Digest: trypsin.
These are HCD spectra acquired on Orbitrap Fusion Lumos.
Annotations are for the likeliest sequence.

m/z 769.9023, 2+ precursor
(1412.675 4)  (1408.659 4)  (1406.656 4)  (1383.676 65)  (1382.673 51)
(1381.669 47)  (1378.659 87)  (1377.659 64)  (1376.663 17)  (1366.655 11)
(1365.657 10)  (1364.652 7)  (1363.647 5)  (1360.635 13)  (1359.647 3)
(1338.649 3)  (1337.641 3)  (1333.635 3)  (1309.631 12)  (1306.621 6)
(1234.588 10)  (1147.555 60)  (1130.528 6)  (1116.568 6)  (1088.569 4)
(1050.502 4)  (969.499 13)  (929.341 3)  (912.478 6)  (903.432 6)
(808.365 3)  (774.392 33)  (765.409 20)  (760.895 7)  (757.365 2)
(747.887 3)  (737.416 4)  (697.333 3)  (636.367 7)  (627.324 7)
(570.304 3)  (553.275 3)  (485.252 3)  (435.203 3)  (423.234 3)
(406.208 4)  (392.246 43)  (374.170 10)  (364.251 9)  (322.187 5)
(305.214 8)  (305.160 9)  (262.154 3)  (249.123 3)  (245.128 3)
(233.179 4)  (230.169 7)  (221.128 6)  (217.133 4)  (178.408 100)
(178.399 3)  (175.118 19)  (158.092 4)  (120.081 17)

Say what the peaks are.
175.12 -> y1 | 322.19 -> y2 | 423.23 -> y3 | 570.30 -> y4 | 627.32 -> y5 | 774.39 -> y6 | 903.43 -> y7 | 1050.50 -> y8 | 1147.56 -> y9 | 392.25 -> b1 | 636.37 -> b3 | 765.41 -> b4 | 912.48 -> b5 | 969.50 -> b6 | 1116.57 -> b7 | 158.09 -> y1-NH3 | 305.16 -> y2-NH3 | 406.21 -> y3-NH3 | 553.28 -> y4-NH3 | 757.37 -> y6-NH3 | 1130.53 -> y9-NH3 | 364.25 -> a1 | 737.42 -> a4 | 1088.57 -> a7 | 760.90 -> prec-H2O(2+) | 374.17 -> internal-PFE | 120.08 -> F immonium | 305.21 -> tag ion

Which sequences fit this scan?
1. [+304.2071]-SPFEFGFTFR (99%)

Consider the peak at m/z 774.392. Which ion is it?
The peak at m/z 774.392 is y6: the last 6 residues (FGFTFR), charge 1+.

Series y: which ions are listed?
y1, y2, y3, y4, y5, y6, y7, y8 and y9.

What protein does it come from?
DnaJ homolog subfamily B member 6 (DNAJB6, O75190), residues 85 to 94.